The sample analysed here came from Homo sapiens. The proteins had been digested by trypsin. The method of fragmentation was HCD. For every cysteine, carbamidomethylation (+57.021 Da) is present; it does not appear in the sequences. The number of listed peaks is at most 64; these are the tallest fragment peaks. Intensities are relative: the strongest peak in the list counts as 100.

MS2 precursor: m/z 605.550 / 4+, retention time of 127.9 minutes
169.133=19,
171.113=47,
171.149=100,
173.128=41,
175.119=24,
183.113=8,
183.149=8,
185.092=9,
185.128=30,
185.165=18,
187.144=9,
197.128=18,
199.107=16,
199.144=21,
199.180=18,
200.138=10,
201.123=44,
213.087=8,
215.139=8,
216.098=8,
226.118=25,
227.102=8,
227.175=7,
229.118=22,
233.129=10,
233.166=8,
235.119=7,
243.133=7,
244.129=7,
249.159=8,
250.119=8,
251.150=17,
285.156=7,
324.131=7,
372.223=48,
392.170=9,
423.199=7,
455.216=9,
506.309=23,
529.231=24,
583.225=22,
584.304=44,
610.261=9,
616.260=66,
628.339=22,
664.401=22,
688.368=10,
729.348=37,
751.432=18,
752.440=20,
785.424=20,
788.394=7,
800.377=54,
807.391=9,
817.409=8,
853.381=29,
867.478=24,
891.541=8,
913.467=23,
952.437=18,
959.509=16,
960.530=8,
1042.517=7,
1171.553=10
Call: VVGSVGQHTGEPVEELALSHCGR via the M+1 peak
Certainty: probable
Modifications: only the fixed ones
Calculated monoisotopic mass: 2417.1758 Da
Protein: WD repeat-containing protein 55 (WDR55, Q9H6Y2)
Location: 286-308
Measured neutral mass: 2418.171 Da (M+1 peak)
Order not fixed by the main ion series: G3-V13, C21-G22
Annotated peaks:
169.133=19 ?,
171.113=47 ?,
171.149=100 a2,
173.128=41 ?,
175.119=24 y1,
183.113=8 ?,
183.149=8 ?,
185.092=9 ?,
185.128=30 ?,
185.165=18 ?,
187.144=9 ?,
197.128=18 ?,
199.107=16 ?,
199.144=21 b2,
199.180=18 ?,
200.138=10 ?,
201.123=44 ?,
213.087=8 ?,
215.139=8 ?,
216.098=8 ?,
226.118=25 int VGS-H2O,
227.102=8 ?,
227.175=7 ?,
229.118=22 ?,
233.129=10 ?,
233.166=8 ?,
235.119=7 ?,
243.133=7 ?,
244.129=7 int VGS,
249.159=8 ?,
250.119=8 ?,
251.150=17 ?,
285.156=7 int VGQ,
324.131=7 ?,
372.223=48 ?,
392.170=9 y3,
423.199=7 ?,
455.216=9 int EPVE,
506.309=23 ?,
529.231=24 y4,
583.225=22 ?,
584.304=44 ?,
610.261=9 ?,
616.260=66 y5,
628.339=22 ?,
664.401=22 ?,
688.368=10 ?,
729.348=37 y6,
751.432=18 ?,
752.440=20 ?,
785.424=20 ?,
788.394=7 ?,
800.377=54 y7,
807.391=9 ?,
817.409=8 ?,
853.381=29 ?,
867.478=24 ?,
891.541=8 ?,
913.467=23 y8,
952.437=18 ?,
959.509=16 ?,
960.530=8 ?,
1042.517=7 y9,
1171.553=10 y10